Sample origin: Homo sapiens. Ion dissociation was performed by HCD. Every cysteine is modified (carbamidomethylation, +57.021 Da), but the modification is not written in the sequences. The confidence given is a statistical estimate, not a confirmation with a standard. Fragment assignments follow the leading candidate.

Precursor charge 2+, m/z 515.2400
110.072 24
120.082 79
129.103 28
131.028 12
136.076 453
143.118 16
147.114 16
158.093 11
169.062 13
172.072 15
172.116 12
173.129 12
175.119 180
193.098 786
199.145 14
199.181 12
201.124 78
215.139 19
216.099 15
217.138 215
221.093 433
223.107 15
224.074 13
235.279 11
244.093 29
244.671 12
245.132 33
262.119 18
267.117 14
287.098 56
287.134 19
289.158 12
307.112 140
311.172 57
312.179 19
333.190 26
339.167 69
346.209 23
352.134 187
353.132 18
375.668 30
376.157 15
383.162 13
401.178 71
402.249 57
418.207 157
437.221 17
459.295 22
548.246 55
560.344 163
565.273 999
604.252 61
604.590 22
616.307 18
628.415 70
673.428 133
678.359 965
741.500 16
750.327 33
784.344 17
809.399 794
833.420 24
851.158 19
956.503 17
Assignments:
y1 +R	175.12
y3 +NE	418.21
y4 +F	565.27
y5 +L	678.36
y6 +M	809.40
b2 +GY	221.09
b3 +M	352.13
y1-NH3	158.09
y2-NH3	287.13
y3-NH3	401.18
y4-NH3	548.25
a2	193.10
internal NE-CO	216.10
internal ML-CO	217.14
internal NE	244.09
internal ML	245.13
internal FN	262.12
imm F	120.08
imm Y	136.08
First choice: GYMLFNER 90%
Formula: C46H68N12O13S
Calculated mass: 1028.4750 Da
Mass error: -9.2 ppm
Share of listed intensity explained: 79%
Cleavages seen: 5 of 7
Protein's organism: Homo sapiens
Order not shown by the fragments: G1-Y2, N6-E7